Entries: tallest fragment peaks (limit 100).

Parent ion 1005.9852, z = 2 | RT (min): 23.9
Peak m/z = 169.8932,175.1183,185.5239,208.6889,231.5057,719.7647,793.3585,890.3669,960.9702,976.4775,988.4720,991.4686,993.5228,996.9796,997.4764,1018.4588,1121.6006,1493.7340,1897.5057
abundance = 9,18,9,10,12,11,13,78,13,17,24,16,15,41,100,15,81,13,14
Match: ISREEC[Carbamidomethyl]DKYALQSQQR (90%)
PTMs: carbamidomethylation on C6 | Molecular formula: C82H135N27O30S | Share of listed intensity explained: 72% | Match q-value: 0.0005 | Source protein: 3-ketoacyl-CoA thiolase, mitochondrial (ACAA2, P42765) | Residues: 174-189 | Taxon: Homo sapiens | Precursor neutral mass: 2009.956 Da | Order not fixed by the main ion series: I1-D7, Y9-Q15
Assigned peaks: y1 at 175.1183 | y8 at 993.5228 | y9 at 1121.6006 | b7 at 890.3669 | b8 at 1018.4588 | y8-NH3 at 976.4775 | parent-H2O++ at 996.9796 | parent-NH3++ at 997.4764

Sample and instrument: This one is from Homo sapiens. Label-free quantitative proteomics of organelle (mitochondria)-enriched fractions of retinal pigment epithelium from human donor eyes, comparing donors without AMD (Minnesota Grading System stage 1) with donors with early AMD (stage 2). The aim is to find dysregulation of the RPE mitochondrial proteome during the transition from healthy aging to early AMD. Recorded for this sample: material: retinal pigment epithelium, organelle-enriched fraction; clinical group: early AMD (Minnesota Grading System stage 2). Protease for the digest: trypsin. Acquired on Orbitrap Fusion Lumos.